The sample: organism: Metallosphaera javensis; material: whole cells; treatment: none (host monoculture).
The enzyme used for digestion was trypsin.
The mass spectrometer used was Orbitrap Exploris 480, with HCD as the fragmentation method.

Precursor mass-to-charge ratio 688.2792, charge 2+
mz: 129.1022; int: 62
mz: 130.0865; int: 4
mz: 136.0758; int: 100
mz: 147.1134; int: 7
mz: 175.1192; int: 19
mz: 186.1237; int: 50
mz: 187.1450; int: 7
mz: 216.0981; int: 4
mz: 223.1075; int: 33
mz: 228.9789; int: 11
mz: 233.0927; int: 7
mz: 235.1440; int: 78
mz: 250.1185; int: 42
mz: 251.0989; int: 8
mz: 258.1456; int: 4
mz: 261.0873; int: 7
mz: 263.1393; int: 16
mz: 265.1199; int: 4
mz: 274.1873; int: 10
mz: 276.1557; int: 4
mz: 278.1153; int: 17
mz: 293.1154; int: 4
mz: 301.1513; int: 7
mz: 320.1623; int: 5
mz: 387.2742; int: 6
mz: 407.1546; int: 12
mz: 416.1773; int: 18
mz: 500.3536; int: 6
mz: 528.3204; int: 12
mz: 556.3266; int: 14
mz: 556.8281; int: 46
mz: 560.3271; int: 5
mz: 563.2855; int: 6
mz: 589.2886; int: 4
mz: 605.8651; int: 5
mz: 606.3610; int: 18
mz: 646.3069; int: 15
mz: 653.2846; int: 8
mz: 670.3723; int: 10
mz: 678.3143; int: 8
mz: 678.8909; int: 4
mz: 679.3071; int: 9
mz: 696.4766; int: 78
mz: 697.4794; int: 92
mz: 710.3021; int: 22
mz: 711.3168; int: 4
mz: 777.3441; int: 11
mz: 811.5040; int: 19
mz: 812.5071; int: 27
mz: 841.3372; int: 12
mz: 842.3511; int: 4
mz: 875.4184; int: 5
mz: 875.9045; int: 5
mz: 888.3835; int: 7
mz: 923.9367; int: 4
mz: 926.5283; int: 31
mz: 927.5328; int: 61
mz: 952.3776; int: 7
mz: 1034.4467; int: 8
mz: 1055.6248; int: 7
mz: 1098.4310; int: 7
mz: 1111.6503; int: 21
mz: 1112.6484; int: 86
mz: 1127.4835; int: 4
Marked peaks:
147.1134,y1
653.2846,y5
710.3021,y6
841.3372,y7
1098.4310,y9
278.1153,b2
407.1546,b3
129.1022,y1-H2O
130.0865,y1-NH3
646.3069,y6-CH4SO
777.3441,y7-CH4SO
952.3776,y8-NH3
1034.4467,y9-CH4SO
261.0873,b2-NH3
250.1185,a2
136.0758,Y immonium
Call: NYEQMGPMMM(ox)K, 35%; NYEQMGPMM(ox)MK, 30%; NYEQMGPM(ox)MMK, 30%
The peaks do not settle the modification site.
Precursor neutral mass: 1374.544 Da
Likely co-fragmented peptide: YVGKDDPVLIVR, 2+, precursor 687.39. Ions: y1 175.1192, b2 263.1393, y2 274.1873, b3 320.1623, y4 500.3536, b5 563.2855, y6 696.4766, y7 811.5040, y8 926.5283, y10 1111.6503